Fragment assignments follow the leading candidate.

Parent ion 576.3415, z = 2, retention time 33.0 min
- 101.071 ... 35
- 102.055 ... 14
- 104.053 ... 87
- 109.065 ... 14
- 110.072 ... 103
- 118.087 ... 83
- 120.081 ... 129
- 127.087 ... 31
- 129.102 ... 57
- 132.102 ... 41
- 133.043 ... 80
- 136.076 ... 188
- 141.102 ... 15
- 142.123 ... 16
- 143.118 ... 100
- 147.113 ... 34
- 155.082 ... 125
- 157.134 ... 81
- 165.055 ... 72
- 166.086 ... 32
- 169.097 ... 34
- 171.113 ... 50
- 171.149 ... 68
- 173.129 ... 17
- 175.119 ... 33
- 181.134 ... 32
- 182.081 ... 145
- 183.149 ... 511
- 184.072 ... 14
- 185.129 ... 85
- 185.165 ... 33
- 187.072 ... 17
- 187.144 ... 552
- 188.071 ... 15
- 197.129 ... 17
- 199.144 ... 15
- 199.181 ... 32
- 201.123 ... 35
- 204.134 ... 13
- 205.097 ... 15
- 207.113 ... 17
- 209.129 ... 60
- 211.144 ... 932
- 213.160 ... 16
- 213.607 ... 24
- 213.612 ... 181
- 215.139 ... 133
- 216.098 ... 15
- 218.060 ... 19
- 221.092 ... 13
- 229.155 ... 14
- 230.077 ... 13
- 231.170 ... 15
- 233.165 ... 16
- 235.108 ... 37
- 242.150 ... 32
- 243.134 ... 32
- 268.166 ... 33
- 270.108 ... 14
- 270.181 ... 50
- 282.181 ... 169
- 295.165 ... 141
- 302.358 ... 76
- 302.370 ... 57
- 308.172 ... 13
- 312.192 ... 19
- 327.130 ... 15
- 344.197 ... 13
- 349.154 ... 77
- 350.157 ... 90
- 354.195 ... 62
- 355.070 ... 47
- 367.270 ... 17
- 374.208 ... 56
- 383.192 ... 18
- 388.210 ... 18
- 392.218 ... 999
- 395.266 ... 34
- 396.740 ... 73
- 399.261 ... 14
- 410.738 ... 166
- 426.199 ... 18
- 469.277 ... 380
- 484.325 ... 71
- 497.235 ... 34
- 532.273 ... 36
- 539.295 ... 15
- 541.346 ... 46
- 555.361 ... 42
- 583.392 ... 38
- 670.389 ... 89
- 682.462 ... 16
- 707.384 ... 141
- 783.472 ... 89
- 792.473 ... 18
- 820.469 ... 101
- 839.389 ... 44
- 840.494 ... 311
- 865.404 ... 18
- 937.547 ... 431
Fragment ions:
a2+: 187.144
y9+: 937.547
y9++: 469.277
y8+: 840.494
int. PAI: 282.181
b2+: 215.139
y7+: 783.472
y6+: 670.389
y1+: 118.087
y5+: 555.361
int. LPG: 268.166
b3+: 312.192
int. PGID: 383.192
b2-H2O+: 197.129
y2-H2O+: 213.160
y2+: 231.170
int. PGIDR: 539.295
y4+: 399.261
Possible identities: {"TLPGIDRPAIV": "confident, 99%"}
Modifications: none; Formula: C52H90N14O15; Calculated mass: 1150.6710 Da; Precursor mass error: -2.2 ppm; Backbone bonds with an ion: 8 of 10; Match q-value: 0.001; Taxon: Legionella pneumophila; Measured neutral mass: 1150.668 Da; Residues whose order the peaks leave open: T1-L2, P8-A9

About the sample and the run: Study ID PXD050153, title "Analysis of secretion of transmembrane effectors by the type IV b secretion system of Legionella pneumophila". Species of origin: Legionella pneumophila. Protease for the digest: trypsin. Mass spectrometer Q Exactive, fragmentation HCD.